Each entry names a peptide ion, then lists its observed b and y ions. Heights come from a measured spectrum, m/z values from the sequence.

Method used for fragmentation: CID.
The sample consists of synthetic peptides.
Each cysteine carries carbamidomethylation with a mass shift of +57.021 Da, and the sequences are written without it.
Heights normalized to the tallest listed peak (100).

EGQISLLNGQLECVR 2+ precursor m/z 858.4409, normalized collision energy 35
274.187 4 y2
315.130 8 b3
428.214 9 b4
434.218 37 y3
488.237 1 y8^2
515.246 6 b5
544.779 3 y9^2
563.261 52 y4
601.322 3 y10^2
628.330 17 b6
644.838 2 y11^2
676.345 37 y5
701.380 7 y12^2
741.414 28 b7
765.409 6 y13^2
793.920 5 y14^2
804.403 14 y6
861.425 1 y7
912.479 3 b9
975.468 100 y8
1040.537 10 b10
1088.552 77 y9
1153.621 15 b11
1201.636 29 y10
1282.664 14 b12
1288.668 48 y11
1401.752 10 y12
1442.694 4 b13
1541.763 13 b14

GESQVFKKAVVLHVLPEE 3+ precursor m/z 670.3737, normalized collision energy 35
374.156 17 y3
537.801 1 b10^2
648.299 2 b6
712.406 2 b13^2
761.941 3 b14^2
804.480 2 y14^2
818.483 100 b15^2
867.009 3 b16^2
931.530 20 b17^2

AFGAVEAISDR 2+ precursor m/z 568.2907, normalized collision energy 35
175.119 4 y1
219.113 11 b2
276.134 17 b3
290.146 9 y2
347.171 24 b4
377.178 44 y3
395.209 1 y7^2
446.240 36 b5
459.238 7 y9^2
490.262 31 y4
532.772 6 y10^2
561.299 13 y5
575.282 9 b6
646.320 19 b7
690.342 100 y6
759.404 32 b8
789.410 66 y7
846.436 8 b9
860.447 8 y8
917.469 60 y9
961.463 3 b10

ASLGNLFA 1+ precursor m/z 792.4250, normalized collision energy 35
443.225 12 b5
521.272 60 y5
556.309 100 b6
634.356 49 y6
703.377 84 b7

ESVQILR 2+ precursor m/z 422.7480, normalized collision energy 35
175.119 41 y1
217.082 2 b2
265.176 7 y4^2
288.203 100 y2
314.711 17 y5^2
316.150 3 b3
401.287 74 y3
529.346 28 y4
628.414 7 y5
670.377 2 b6

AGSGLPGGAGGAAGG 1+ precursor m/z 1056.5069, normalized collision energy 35
517.237 1 y8
668.336 4 b9
671.311 100 y10
725.358 2 b10
782.379 2 b11
784.395 3 y11
841.416 3 y12
853.416 13 b12
924.453 20 b13
928.448 3 y13
981.475 10 b14

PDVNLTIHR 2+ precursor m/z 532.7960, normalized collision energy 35
175.119 16 y1
213.087 41 b2
312.155 53 b3
320.200 2 y5^2
425.262 36 y3
426.198 98 b4
484.270 19 y8^2
526.310 100 y4
539.282 14 b5
639.394 43 y5
640.330 19 b6
753.414 87 b7
852.505 51 y7
890.473 25 b8
967.532 16 y8

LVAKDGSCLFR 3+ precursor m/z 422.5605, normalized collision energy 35
213.160 8 b2
322.187 1 y2
416.205 3 b8^2
435.271 1 y3
491.742 2 y8^2
527.319 100 b5
576.795 10 y10^2